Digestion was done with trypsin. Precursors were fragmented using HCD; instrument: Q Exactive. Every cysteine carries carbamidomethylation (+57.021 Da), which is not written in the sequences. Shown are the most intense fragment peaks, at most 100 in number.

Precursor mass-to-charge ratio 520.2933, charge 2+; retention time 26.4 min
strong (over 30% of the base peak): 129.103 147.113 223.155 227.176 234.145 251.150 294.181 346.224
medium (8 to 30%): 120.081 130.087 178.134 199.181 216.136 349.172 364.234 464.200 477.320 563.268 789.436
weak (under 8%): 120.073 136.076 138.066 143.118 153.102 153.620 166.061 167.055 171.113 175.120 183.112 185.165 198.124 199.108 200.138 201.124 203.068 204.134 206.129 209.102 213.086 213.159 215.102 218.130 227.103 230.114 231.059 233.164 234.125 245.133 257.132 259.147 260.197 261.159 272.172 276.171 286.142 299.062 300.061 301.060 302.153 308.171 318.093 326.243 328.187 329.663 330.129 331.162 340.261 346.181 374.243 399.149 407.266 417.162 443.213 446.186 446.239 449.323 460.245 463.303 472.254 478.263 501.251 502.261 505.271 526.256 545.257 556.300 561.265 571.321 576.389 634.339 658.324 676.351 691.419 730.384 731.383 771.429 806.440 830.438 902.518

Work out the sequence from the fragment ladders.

The neutral mass calculated from the precursor m/z 520.2933 and charge 2+ is 1038.572 Da.

y ladder, read from the C-terminal end, beginning with water plus a proton (19.018):
y1 147.113: +128.095 = K
y2 234.145: +87.032 = S
y3 349.172: +115.027 = D
y4 464.200: +115.028 = D
y5 563.268: +99.068 = V
y6 676.351: +113.083 = L/I
y7 789.436: +113.085 = L/I
y8 902.518: +113.082 = L/I
What remains between the final y ion and the whole peptide (MH+)? 137.06 = H

From the N-terminus, the b series, with one proton (1.007) as its origin:
b2 251.150: +250.143 = a gap that could be H + L/I
b3 364.234: +113.084 = L/I
b4 477.320: +113.086 = L/I
b5 576.389: +99.069 = V
b6 691.419: +115.030 = D
b7 806.440: +115.021 = D
From the final b ion to the full peptide (MH+, water subtracted): 215.13 = a gap that could be K + S

So the match is HILIVDDSK, and its mass works out to 1038.571 Da. The steps do not tell L from I, so the letters chosen there are not shown by the ladders.

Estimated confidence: very strong, 99%
Fragment matches:
| m/z | ion |
|---|---|
| 129.103 | y1-H2O |
| 130.087 | y1-NH3 |
| 147.113 | y1 |
| 185.165 | internal-IV-CO |
| 199.181 | internal-IL-CO |
| 203.068 | internal-DS |
| 213.159 | internal-IV |
| 215.102 | internal-VD |
| 216.136 | y2-H2O |
| 223.155 | a2 |
| 227.176 | internal-IL |
| 231.059 | internal-DD |
| 234.145 | y2 |
| 251.150 | b2 |
| 318.093 | internal-DDS |
| 326.243 | internal-LIV |
| 328.187 | internal-IVD |
| 330.129 | internal-VDD |
| 331.162 | y3-H2O |
| 340.261 | internal-ILI |
| 346.224 | b3-H2O |
| 349.172 | y3 |
| 364.234 | b3 |
| 417.162 | internal-VDDS |
| 443.213 | internal-IVDD |
| 446.186 | y4-H2O |
| 449.323 | a4 |
| 464.200 | y4 |
| 477.320 | b4 |
| 545.257 | y5-H2O |
| 563.268 | y5 |
| 576.389 | b5 |
| 676.351 | y6 |
| 691.419 | b6 |
| 771.429 | y7-H2O |
| 789.436 | y7 |
| 806.440 | b7 |
| 902.518 | y8 |